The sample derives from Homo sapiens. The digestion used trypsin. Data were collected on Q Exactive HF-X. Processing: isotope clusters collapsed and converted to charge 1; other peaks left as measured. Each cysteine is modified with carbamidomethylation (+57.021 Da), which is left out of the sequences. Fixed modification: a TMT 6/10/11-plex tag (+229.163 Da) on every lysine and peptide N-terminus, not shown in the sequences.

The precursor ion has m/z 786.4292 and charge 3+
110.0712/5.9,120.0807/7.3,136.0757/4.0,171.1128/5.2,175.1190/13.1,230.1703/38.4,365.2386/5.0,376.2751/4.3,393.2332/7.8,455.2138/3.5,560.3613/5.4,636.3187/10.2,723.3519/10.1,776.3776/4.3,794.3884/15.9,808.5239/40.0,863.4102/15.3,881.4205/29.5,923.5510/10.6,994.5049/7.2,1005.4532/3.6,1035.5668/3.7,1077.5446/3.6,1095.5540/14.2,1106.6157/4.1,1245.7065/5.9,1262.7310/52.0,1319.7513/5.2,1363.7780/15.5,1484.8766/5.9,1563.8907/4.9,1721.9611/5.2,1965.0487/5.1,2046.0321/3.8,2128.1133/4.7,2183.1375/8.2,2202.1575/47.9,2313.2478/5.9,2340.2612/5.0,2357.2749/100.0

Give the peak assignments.
  175.12 y1 +R
  808.52 y4 +LYK
  923.55 y5 +D
  1262.73 y8 +PLE
  1363.78 y9 +T
  1563.89 y11 +SI
  1721.96 y13 +SA
  1965.05 y16 +GGE
  393.23 b1 +Y
  636.32 b4 +GGE
  723.35 b5 +S
  794.39 b6 +A
  881.42 b7 +S
  994.50 b8 +I
  1095.55 b9 +T
  1035.57 y6-NH3
  1245.71 y8-NH3
  776.38 b6-H2O
  863.41 b7-H2O
  1077.54 b9-H2O
  365.24 a1
  2357.27 p
  455.21 int PLED
  136.08 Y immonium
  230.17 tag ion

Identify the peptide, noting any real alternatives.
YGGESASITPLEDLYKR
ID confidence: secure

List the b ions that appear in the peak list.
b1, b4, b5, b6, b7, b8 and b9.